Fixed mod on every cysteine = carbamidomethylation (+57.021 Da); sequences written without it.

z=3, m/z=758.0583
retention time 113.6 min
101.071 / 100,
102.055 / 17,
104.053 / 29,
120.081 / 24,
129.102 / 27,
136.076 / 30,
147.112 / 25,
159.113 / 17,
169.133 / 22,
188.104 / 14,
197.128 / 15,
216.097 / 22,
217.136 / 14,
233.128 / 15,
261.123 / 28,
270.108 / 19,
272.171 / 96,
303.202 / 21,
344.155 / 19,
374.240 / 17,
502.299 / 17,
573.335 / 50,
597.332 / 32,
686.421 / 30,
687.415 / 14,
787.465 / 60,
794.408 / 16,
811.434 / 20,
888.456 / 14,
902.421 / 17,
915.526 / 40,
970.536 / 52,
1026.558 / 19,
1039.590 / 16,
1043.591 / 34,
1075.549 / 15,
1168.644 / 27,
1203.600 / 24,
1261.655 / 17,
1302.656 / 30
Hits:
* NTQPVTGIAESMQQTLAQAGVK, secure
Elemental formula: C95H162N28O34S
Monoisotopic mass: 2271.1529 Da
Mass error: +0.1 ppm
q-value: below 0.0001
Precursor neutral mass: 2271.153 Da
Annotated peaks:
| m/z | ion |
|---|---|
| 147.112 | y1 |
| 303.202 | y3 |
| 374.240 | y4 |
| 502.299 | y5 |
| 573.335 | y6 |
| 686.421 | y7 |
| 787.465 | y8 |
| 915.526 | y9 |
| 1043.591 | y10 |
| 1261.655 | y12 |
| 216.097 | b2 |
| 344.155 | b3 |
| 811.434 | b8 |
| 129.102 | y1-18 |
| 1026.558 | y10-17 |
| 794.408 | b8-17 |
| 188.104 | a2 |
| 169.133 | int. PV-28 |
| 197.128 | int. PV |
| 101.071 | imm. Q |
| 102.055 | imm. E |
| 104.053 | imm. M |

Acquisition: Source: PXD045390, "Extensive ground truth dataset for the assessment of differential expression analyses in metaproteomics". enzyme=trypsin. Peptides were fragmented with HCD and the spectra were recorded on Orbitrap Exploris 480.